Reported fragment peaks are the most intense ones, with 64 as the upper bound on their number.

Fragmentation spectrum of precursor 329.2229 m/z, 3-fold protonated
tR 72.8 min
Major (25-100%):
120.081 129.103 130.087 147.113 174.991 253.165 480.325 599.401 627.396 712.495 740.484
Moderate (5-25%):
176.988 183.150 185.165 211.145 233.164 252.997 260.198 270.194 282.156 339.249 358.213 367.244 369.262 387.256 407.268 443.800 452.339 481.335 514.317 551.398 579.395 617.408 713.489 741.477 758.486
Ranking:
  VIRPIFLK (prob. 85%)
  VIRPLFLK (prob. 15%)
Formula: C49H84N12O9 | Explained intensity: 43% | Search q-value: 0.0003 | Measured neutral mass: 984.647 Da
Marked peaks, taking the likeliest candidate:
147.113  y1
260.198  y2
407.268  y3
617.408  y5
387.256  y6^2
443.800  y7^2
369.262  b3
579.395  b5
129.103  y1-H2O
130.087  y1-NH3
185.165  a2
358.213  int(PIF)
367.244  int(IRP)
514.317  int(RPIF)
120.081  F immonium

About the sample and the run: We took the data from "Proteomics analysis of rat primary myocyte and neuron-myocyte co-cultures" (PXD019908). The sample under study is from Rattus norvegicus. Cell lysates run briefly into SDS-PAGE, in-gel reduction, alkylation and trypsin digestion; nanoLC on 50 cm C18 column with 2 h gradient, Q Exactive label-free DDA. Experimental condition: material: neonatal cardiomyocyte and sympathetic neuron co-culture cells; treatment: co-culture with sympathetic stellate neurons. Enzymatic digestion was performed using trypsin. MS used: Q Exactive.